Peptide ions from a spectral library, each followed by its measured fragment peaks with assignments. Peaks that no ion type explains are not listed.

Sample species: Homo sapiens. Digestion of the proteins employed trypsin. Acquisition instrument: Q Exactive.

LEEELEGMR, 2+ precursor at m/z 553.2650
    (863.391, 100) = y7
    (215.139, 72) = a2
    (992.442, 47) = y8
    (243.133, 44) = b2
    (175.119, 35) = y1
    (605.307, 34) = y5
    (734.352, 31) = y6
    (363.180, 31) = y3
    (492.222, 26) = y4
    (845.381, 16) = y7-H2O
Chance of being right: 0.99

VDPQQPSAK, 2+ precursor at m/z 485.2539
    (378.206, 100) = y7 2+
    (755.402, 53) = y7
    (402.234, 46) = y4
    (226.119, 32) = PQ internal
    (513.268, 27) = y5-NH3
    (354.178, 23) = PQQ internal
    (187.108, 23) = a2
    (129.102, 21) = y1-H2O
    (369.693, 20) = y7-NH3 2+
    (641.329, 20) = y6-NH3
    (147.113, 17) = y1
    (215.102, 16) = b2
    (530.292, 13) = y5
    (658.349, 12) = y6
    (130.085, 12) = y1-NH3
    (185.092, 9) = PS internal
    (384.225, 6) = y4-H2O
    (198.123, 5) = PQ-CO internal
Chance of being right: 0.99

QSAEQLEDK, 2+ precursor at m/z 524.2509
    (515.245, 100) = p-H2O 2+
    (262.139, 80) = y2
    (129.101, 76) = y1-H2O
    (147.112, 72) = y1
    (761.373, 61) = y6
    (130.086, 46) = y1-NH3
    (373.171, 45) = y3-H2O
    (504.266, 44) = y4
    (615.296, 37) = y5-NH3
    (526.223, 37) = b5-H2O
    (632.321, 36) = y5
    (832.410, 34) = y7
    (201.086, 30) = AE internal
    (743.357, 29) = y6-H2O
    (398.164, 24) = b4-H2O
    (883.378, 22) = b8-H2O
    (391.180, 22) = y3
    (768.354, 22) = b7-H2O
    (198.088, 20) = b2-H2O
    (639.308, 19) = b6-H2O
    (919.444, 16) = y8
Chance of being right: 0.99

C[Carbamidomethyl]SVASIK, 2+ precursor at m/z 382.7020
    (418.265, 100) = y4
    (147.113, 80) = y1
    (517.334, 74) = y5
    (129.101, 72) = y1-H2O
    (604.365, 70) = y6
    (133.043, 59) = a1
    (130.085, 49) = y1-NH3
    (347.228, 48) = y3
    (260.197, 40) = y2
    (220.075, 39) = a2
    (329.127, 28) = b3-H2O
    (258.144, 27) = SVA internal
    (248.069, 24) = b2
    (240.134, 21) = SVA-H2O internal
    (230.058, 19) = b2-H2O
    (347.138, 15) = b3
    (400.256, 14) = y4-H2O
    (187.107, 13) = SV internal
    (400.167, 11) = b4-H2O
Chance of being right: 0.99